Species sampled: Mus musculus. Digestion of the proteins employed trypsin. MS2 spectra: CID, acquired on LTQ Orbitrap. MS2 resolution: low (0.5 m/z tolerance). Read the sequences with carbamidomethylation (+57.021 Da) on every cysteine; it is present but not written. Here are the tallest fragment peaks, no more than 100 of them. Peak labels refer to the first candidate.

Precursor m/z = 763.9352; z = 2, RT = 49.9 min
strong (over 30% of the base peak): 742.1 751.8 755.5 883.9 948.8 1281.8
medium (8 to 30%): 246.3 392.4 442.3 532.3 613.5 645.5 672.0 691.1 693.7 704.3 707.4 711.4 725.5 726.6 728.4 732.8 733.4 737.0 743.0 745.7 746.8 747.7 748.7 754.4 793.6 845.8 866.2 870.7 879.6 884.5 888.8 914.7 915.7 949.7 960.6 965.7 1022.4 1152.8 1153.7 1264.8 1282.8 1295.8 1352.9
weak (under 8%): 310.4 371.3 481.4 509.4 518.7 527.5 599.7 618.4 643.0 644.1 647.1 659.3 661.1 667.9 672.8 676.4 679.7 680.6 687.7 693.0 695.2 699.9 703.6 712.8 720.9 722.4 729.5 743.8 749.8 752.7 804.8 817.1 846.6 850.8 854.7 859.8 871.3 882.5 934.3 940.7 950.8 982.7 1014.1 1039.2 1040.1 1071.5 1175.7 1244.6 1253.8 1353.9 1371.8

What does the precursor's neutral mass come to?
1525.856 Da, from (m/z − 1.00728) × 2.

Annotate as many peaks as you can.
y2 +AR 246.3; y8 914.7; b3 +RLT 371.3; b5 +LE 613.5; b7 +QL 854.7; b8 +Q 982.7; b10 +AV 1152.8; b11 +E 1281.8; b12 +A 1352.9; b11-NH3 1264.8; y8 isotope 915.7; b10 isotope 1153.7; b11 isotope 1282.8; b12 isotope 1353.9

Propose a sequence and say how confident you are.
1. RLTLEQLQAVEAR, 95%

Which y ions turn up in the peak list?
y2 and y8.